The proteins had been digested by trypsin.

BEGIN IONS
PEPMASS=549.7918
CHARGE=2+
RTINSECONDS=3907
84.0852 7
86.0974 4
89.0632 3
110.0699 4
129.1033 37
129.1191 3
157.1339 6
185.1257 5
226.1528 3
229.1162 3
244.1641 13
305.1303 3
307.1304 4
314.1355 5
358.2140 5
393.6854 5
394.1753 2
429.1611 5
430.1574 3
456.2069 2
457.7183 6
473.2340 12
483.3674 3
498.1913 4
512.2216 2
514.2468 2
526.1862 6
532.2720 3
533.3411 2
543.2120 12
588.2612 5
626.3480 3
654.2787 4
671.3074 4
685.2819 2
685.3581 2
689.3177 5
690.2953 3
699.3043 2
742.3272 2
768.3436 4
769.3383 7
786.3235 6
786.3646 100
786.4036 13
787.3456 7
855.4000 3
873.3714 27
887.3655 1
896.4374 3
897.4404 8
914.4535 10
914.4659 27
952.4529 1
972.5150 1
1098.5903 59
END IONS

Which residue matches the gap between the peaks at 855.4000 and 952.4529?
Between the peaks lies a gap of 97.0529, matching proline (P), for which the residue mass is 97.0528.

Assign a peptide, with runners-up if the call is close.
AIKPTDDNPK (prob. 0.99)

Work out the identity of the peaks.
244.1641 y2, 358.2140 y3, 473.2340 y4, 588.2612 y5, 689.3177 y6, 786.3646 y7, 393.6854 y7++, 914.4535 y8, 457.7183 y8++, 185.1257 b2, 626.3480 b6, 855.4000 b8, 952.4529 b9, 129.1033 y1-H2O, 226.1528 y2-H2O, 456.2069 y4-NH3, 671.3074 y6-H2O, 768.3436 y7-H2O, 769.3383 y7-NH3, 896.4374 y8-H2O, 897.4404 y8-NH3, 157.1339 a2, 314.1355 int PTD, 429.1611 int PTDD, 86.0974 L/I immonium, 430.1574 int PTDD isotope

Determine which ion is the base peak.
mz=786.3646; ion=y7; description=the last 7 residues (PTDDNPK), charge 1+

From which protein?
Large ribosomal subunit protein uL24 (rplX, P56049, Helicobacter pylori), residues 46 to 55.

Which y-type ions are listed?
y2, y3, y4, y5, y6, y7 and y8.

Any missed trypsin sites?
It has none.